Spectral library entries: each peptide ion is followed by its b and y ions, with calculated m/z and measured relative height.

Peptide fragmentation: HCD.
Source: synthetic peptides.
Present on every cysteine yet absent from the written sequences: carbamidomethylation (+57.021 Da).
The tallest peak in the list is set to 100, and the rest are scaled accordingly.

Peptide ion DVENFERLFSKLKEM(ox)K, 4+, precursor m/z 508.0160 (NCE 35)
m/z: 147.113 I: 24 ion: y1
m/z: 215.103 I: 59 ion: b2
m/z: 294.148 I: 21 ion: y2
m/z: 332.689 I: 8 ion: y5^2
m/z: 344.145 I: 3 ion: b3
m/z: 396.736 I: 6 ion: y6^2
m/z: 423.191 I: 6 ion: y3
m/z: 432.588 I: 3 ion: y10^3
m/z: 440.252 I: 8 ion: y7^2
m/z: 458.188 I: 1 ion: b4
m/z: 475.603 I: 5 ion: y11^3
m/z: 513.786 I: 3 ion: y8^2
m/z: 524.625 I: 11 ion: y12^3
m/z: 536.291 I: 3 ion: b13^3
m/z: 551.286 I: 17 ion: y4
m/z: 562.640 I: 34 ion: y13^3
m/z: 570.328 I: 2 ion: y9^2
m/z: 605.654 I: 100 ion: y14^3
m/z: 638.677 I: 3 ion: y15^3
m/z: 648.379 I: 4 ion: y10^2
m/z: 664.370 I: 11 ion: y5
m/z: 712.900 I: 5 ion: y11^2
m/z: 786.434 I: 11 ion: y12^2
m/z: 792.465 I: 3 ion: y6
m/z: 803.933 I: 2 ion: b13^2
m/z: 843.456 I: 4 ion: y13^2
m/z: 879.497 I: 4 ion: y7

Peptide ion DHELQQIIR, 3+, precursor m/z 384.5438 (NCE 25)
m/z: 175.119 I: 63 ion: y1
m/z: 253.093 I: 23 ion: b2
m/z: 288.203 I: 100 ion: y2
m/z: 312.143 I: 12 ion: b5^2
m/z: 382.136 I: 63 ion: b3
m/z: 401.287 I: 70 ion: y3
m/z: 495.220 I: 55 ion: b4
m/z: 529.346 I: 50 ion: y4
m/z: 623.278 I: 16 ion: b5
m/z: 751.337 I: 11 ion: b6

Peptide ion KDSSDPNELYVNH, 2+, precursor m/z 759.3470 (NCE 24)
m/z: 156.077 I: 63 ion: y1
m/z: 244.129 I: 12 ion: b2
m/z: 270.120 I: 66 ion: y2
m/z: 331.161 I: 5 ion: b3
m/z: 369.188 I: 25 ion: y3
m/z: 418.193 I: 4 ion: b4
m/z: 493.725 I: 3 ion: b9^2
m/z: 532.251 I: 26 ion: y4
m/z: 533.220 I: 100 ion: b5
m/z: 575.257 I: 3 ion: b10^2
m/z: 624.791 I: 3 ion: b11^2
m/z: 645.336 I: 12 ion: y5
m/z: 681.812 I: 2 ion: b12^2
m/z: 695.299 I: 3 ion: y12^2
m/z: 744.316 I: 5 ion: b7
m/z: 774.378 I: 4 ion: y6
m/z: 873.358 I: 12 ion: b8
m/z: 985.474 I: 80 ion: y8
m/z: 986.443 I: 39 ion: b9
m/z: 1100.501 I: 4 ion: y9
m/z: 1149.506 I: 18 ion: b10
m/z: 1248.574 I: 24 ion: b11
m/z: 1274.565 I: 7 ion: y11
m/z: 1362.617 I: 15 ion: b12
m/z: 1389.592 I: 4 ion: y12

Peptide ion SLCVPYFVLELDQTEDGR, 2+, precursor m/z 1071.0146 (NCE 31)
m/z: 175.119 I: 6 ion: y1
m/z: 201.123 I: 23 ion: b2
m/z: 232.140 I: 25 ion: y2
m/z: 347.167 I: 11 ion: y3
m/z: 361.154 I: 100 ion: b3
m/z: 460.222 I: 14 ion: b4
m/z: 476.210 I: 3 ion: y4
m/z: 577.258 I: 4 ion: y5
m/z: 705.316 I: 24 ion: y6
m/z: 820.343 I: 26 ion: y7
m/z: 841.407 I: 18 ion: y14^2
m/z: 867.407 I: 2 ion: b7
m/z: 890.941 I: 3 ion: y15^2
m/z: 933.427 I: 33 ion: y8
m/z: 1062.470 I: 43 ion: y9
m/z: 1175.554 I: 48 ion: y10
m/z: 1274.622 I: 25 ion: y11
m/z: 1421.691 I: 17 ion: y12
m/z: 1584.754 I: 2 ion: y13
m/z: 1681.807 I: 56 ion: y14

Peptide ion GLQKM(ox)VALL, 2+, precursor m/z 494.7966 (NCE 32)
m/z: 132.102 I: 67 ion: y1
m/z: 171.113 I: 19 ion: b2
m/z: 245.186 I: 59 ion: y2
m/z: 287.655 I: 15 ion: b5^2
m/z: 299.171 I: 12 ion: b3
m/z: 337.189 I: 19 ion: b6^2
m/z: 372.707 I: 10 ion: b7^2
m/z: 427.266 I: 12 ion: b4
m/z: 562.327 I: 2 ion: y5
m/z: 574.302 I: 45 ion: b5
m/z: 673.370 I: 69 ion: b6
m/z: 690.422 I: 11 ion: y6
m/z: 744.407 I: 100 ion: b7
m/z: 818.480 I: 3 ion: y7
m/z: 857.491 I: 25 ion: b8